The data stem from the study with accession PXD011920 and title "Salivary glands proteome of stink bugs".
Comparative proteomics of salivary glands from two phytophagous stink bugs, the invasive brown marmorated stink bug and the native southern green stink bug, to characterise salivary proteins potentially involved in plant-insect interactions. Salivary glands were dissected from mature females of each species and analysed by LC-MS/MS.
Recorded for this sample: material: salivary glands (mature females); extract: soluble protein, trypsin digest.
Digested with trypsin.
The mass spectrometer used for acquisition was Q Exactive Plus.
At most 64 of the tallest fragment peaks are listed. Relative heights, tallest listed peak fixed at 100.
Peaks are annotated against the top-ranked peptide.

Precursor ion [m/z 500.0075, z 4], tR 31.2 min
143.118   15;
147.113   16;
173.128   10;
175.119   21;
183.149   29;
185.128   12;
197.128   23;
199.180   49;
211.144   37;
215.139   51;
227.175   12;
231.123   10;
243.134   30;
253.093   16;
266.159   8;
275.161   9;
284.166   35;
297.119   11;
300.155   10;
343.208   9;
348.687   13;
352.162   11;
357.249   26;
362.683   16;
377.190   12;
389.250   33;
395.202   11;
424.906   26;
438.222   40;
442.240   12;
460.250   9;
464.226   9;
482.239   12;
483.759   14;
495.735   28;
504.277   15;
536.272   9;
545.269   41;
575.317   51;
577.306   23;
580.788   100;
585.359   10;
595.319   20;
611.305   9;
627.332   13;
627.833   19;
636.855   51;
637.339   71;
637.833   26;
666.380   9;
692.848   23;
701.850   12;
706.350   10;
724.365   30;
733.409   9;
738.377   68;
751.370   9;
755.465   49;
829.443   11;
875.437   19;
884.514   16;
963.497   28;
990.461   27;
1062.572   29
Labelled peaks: 175.119 = y1 | 185.128 = int(LA) | 197.128 = int(TI-H2O) | 215.139 = int(TI) | 243.134 = int(LE) | 253.093 = int(DH) | 266.159 = b2 | 352.162 = int(VDH) | 362.683 = b6^2 | 377.190 = b3-H2O | 389.250 = y3 | 395.202 = b3 | 438.222 = y7^2 | 464.226 = b4-H2O | 482.239 = b4 | 495.735 = y8^2 | 504.277 = y4 | 545.269 = y9^2 | 575.317 = y5 | 577.306 = b5-H2O | 580.788 = y10^2 | 595.319 = b5 | 692.848 = y12-H2O^2 | 701.850 = y12^2 | 706.350 = b6-H2O | 724.365 = b6 | 738.377 = y6 | 875.437 = y7 | 990.461 = y8
Top hit: KHESLELAVDHYADTIR
Probability correct: 99%
Modifications: none; Error: -0.3 ppm; Matched intensity: 52%; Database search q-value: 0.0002; Precursor neutral mass: 1996.001 Da; Stretches of unproven order: K1-H2, T15-I16